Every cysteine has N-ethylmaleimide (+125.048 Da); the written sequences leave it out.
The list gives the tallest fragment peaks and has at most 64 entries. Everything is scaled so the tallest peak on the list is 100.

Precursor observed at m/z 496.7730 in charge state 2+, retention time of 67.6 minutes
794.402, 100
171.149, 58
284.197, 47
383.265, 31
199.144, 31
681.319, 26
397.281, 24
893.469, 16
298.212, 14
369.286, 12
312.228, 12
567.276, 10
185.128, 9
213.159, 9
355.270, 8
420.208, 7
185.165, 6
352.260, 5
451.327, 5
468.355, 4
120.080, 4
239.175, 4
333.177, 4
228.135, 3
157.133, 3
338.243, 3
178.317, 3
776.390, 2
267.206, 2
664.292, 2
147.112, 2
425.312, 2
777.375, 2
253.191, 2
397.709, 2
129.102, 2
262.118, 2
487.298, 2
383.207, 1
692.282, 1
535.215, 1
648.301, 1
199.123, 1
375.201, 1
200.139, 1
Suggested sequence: VVLNFSGEK (99%)
Mods: none
Elemental formula: C45H73N11O14
Monoisotopic mass: 991.5338 Da
Error: -2.4 ppm
Matched intensity: 62%
Bonds covered: 7 of 8
Peptide ends: one end was not made by the enzyme
Marked peaks: 120.080 is immonium F; 129.102 is y1-H2O; 147.112 is y1; 171.149 is a2; 185.165 is VL-CO internal; 199.144 is b2; 200.139 is LN-CO internal; 213.159 is VL internal; 228.135 is LN internal; 262.118 is NF internal; 312.228 is b3; 333.177 is y3; 375.201 is LNF internal; 397.709 is y7++; 420.208 is y4; 567.276 is y5; 664.292 is y6-NH3; 681.319 is y6; 776.390 is y7-H2O; 777.375 is y7-NH3; 794.402 is y7; 893.469 is y8

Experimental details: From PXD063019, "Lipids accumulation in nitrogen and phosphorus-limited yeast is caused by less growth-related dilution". Species listed for the study: Yarrowia lipolytica and Rhodotorula toruloides. Recorded for this sample: strain: IFO0880; material: cells; method: label-free data-dependent acquisition, Orbitrap Fusion Lumos. Cleaved with trypsin. The fragmentation method was HCD.